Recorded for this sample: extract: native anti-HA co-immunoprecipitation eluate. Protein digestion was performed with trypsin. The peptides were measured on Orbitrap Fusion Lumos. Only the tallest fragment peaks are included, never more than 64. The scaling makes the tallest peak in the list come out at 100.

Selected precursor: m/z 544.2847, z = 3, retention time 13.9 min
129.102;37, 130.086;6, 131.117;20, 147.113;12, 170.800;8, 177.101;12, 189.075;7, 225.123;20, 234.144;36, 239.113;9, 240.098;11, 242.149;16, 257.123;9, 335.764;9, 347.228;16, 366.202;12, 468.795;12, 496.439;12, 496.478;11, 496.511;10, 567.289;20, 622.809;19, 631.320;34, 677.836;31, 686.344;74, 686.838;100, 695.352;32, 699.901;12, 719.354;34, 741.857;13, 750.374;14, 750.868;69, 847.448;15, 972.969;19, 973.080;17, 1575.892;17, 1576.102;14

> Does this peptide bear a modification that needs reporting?
No modifications to list.

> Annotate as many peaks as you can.
147.113 → y1 +K
234.144 → y2 +S
347.228 → y3 +L
719.354 → y6 +NEE
847.448 → y7 +K
567.289 → y10++ +ANT
631.320 → y11++ +Q
695.352 → y12++ +Q
242.149 → b2 +LQ
129.102 → y1-H2O
130.086 → y1-NH3
622.809 → y11-NH3++
686.344 → y12-H2O++
686.838 → y12-NH3++
750.374 → y13-H2O++
750.868 → y13-NH3++
225.123 → b2-NH3
257.123 → internal-QQ

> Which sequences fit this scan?
LQQQANTKNEELSK
Certainty: very high
Alternatives: none

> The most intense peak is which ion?
Ion y12-NH3++ is the peak at m/z 686.838: the last 12 residues (QQANTKNEELSK), charge 2+ after loss of ammonia.

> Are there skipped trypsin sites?
1; cleavage was missed after K8.